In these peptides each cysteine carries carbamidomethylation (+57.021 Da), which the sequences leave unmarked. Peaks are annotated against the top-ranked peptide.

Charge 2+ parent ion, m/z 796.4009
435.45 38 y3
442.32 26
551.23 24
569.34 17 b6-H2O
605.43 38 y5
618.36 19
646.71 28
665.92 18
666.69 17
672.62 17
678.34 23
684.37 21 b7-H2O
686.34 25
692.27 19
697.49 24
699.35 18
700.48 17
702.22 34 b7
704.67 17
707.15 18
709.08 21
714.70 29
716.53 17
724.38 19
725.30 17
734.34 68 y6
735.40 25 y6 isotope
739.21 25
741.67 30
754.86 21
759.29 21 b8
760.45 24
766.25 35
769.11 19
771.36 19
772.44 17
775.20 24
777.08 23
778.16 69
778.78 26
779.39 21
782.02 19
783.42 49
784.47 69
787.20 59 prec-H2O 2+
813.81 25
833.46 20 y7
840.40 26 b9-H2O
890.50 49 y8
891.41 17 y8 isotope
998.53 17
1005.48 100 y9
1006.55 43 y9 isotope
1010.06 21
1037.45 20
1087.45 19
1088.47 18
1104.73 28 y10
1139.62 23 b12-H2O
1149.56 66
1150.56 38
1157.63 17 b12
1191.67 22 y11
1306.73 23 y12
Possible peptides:
  EGVDSVDGVEGLLFR (confident)
Modified residues: none
Calculated monoisotopic mass: 1590.7890 Da
Error: -1.1 ppm
Bond coverage: 9 of 14
From protein: NAD(P)H dehydrogenase (quinone) (KP509_23G056500, A0A8T2S0Q5)
Protein positions: 85-99
Order taken from the database: E1-V3, G11-L12, L13-R15

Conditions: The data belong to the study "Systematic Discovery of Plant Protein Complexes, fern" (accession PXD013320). Sample organism: Ceratopteris richardii. The protein sample was treated with trypsin for digestion. Instrument: Orbitrap Fusion. MS2 resolution: low (0.5 m/z tolerance).